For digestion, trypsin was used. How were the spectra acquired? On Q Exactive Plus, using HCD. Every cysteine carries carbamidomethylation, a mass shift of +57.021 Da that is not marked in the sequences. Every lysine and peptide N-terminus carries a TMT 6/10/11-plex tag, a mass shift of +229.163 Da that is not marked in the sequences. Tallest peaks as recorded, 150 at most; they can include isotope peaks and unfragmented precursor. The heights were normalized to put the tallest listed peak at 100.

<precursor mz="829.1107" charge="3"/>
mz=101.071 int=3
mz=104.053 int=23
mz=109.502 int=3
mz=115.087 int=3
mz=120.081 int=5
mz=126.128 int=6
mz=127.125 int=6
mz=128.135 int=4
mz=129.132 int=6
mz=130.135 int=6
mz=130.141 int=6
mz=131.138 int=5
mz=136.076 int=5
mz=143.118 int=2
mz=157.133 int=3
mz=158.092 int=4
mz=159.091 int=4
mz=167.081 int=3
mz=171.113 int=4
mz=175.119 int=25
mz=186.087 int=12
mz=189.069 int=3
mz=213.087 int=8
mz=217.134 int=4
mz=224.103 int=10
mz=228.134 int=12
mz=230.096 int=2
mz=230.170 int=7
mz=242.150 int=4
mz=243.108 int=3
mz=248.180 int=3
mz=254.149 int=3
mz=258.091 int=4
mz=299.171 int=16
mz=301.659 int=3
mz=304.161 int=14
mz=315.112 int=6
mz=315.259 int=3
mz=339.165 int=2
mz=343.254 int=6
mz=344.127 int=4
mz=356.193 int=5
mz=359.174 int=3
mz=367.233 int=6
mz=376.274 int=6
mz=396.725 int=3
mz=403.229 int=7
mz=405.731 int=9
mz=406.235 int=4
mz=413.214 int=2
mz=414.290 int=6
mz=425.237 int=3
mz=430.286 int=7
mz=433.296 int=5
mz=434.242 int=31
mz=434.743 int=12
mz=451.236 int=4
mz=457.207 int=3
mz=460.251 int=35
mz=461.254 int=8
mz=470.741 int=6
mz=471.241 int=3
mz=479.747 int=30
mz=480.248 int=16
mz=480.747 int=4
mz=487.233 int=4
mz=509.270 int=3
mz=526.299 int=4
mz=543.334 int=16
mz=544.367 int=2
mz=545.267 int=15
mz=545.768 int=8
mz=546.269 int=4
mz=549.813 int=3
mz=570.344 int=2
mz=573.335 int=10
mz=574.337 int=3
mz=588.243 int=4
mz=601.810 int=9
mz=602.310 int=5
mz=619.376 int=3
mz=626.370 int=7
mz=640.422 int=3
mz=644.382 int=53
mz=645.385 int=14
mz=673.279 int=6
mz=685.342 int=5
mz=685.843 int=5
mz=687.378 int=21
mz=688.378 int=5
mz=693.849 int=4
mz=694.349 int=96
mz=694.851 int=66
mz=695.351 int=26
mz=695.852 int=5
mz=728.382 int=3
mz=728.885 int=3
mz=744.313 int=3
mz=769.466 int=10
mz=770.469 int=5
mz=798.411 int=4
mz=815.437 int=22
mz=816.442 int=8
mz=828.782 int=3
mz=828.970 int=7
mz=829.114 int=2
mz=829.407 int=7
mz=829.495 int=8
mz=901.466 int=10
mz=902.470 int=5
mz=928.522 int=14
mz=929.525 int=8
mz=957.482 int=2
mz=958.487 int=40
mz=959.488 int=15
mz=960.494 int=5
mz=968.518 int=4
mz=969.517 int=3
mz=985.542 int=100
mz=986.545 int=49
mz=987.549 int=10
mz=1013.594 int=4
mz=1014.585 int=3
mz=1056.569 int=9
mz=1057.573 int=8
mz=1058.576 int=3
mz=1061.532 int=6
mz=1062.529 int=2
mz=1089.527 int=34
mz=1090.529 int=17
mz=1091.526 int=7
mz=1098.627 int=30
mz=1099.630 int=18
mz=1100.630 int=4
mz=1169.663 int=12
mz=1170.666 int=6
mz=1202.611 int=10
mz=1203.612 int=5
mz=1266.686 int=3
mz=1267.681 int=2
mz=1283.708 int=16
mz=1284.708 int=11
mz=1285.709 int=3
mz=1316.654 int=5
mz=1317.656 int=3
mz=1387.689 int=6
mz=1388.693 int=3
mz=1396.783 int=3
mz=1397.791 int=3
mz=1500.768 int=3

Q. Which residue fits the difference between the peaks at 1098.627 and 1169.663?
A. The separation is 71.036, consistent with alanine (A) at residue mass 71.037.

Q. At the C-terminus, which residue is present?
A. R (arginine).

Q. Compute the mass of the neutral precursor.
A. Computed: 2484.310 Da. Method: (m/z − 1.00728) × 3.

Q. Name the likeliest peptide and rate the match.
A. IAETPCGMLNAIGLQNIGVER
Estimated confidence: almost certain, 99%
Lower-ranked matches: none in contention

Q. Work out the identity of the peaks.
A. [(175.119, "y1 +R"), (304.161, "y2 +E"), (403.229, "y3 +V"), (460.251, "y4 +G"), (573.335, "y5 +I"), (687.378, "y6 +N"), (815.437, "y7 +Q"), (928.522, "y8 +L"), (985.542, "y9 +G"), (1098.627, "y10 +I"), (549.813, "y10^2"), (1169.663, "y11 +A"), (1283.708, "y12 +N"), (1396.783, "y13 +L"), (343.254, "b1 +I"), (414.290, "b2 +A"), (543.334, "b3 +E"), (644.382, "b4 +T"), (901.466, "b6 +PC"), (958.487, "b7 +G"), (1089.527, "b8 +M"), (1202.611, "b9 +L"), (1316.654, "b10 +N"), (1387.689, "b11 +A"), (1500.768, "b12 +I"), (158.092, "y1-NH3"), (798.411, "y7-NH3"), (968.518, "y9-NH3"), (1266.686, "y12-NH3"), (626.370, "b4-H2O"), (315.259, "a1"), (1061.532, "a8"), (143.118, "IG-CO internal"), (171.113, "IG internal"), (186.087, "NA internal"), (189.069, "GM internal"), (228.134, "LN internal"), (230.096, "PC-CO internal"), (242.150, "LQ internal"), (243.108, "QN internal"), (258.091, "PC internal"), (299.171, "LNA internal"), (315.112, "PCG internal"), (356.193, "LQN internal"), (359.174, "MLN internal"), (413.214, "GLQN internal"), (673.279, "PCGMLN internal"), (101.071, "imm Q"), (104.053, "imm M"), (230.170, "intact tag"), (126.128, "reporter ion"), (127.125, "reporter ion"), (128.135, "reporter ion"), (129.132, "reporter ion"), (130.135, "reporter ion"), (130.141, "reporter ion"), (131.138, "reporter ion"), (461.254, "y4 13C"), (574.337, "y5 13C"), (645.385, "b4 13C"), (688.378, "y6 13C"), (816.442, "y7 13C"), (902.470, "b6 13C"), (929.525, "y8 13C"), (959.488, "b7 13C"), (960.494, "b7 13C2"), (969.517, "y9-NH3 13C"), (986.545, "y9 13C"), (987.549, "y9 13C2"), (1062.529, "a8 13C"), (1090.529, "b8 13C"), (1091.526, "b8 13C2"), (1099.630, "y10 13C"), (1100.630, "y10 13C2"), (1170.666, "y11 13C"), (1203.612, "b9 13C"), (1267.681, "y12-NH3 13C"), (1284.708, "y12 13C"), (1285.709, "y12 13C2"), (1317.656, "b10 13C"), (1388.693, "b11 13C"), (1397.791, "y13 13C")]

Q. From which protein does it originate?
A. Dihydroorotate dehydrogenase (pyrD, A0ABX6NJV3), residues 67 to 87.

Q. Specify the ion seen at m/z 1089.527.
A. Identity of m/z 1089.527: b8 - the first 8 residues (IAETPCGM), charge 1+.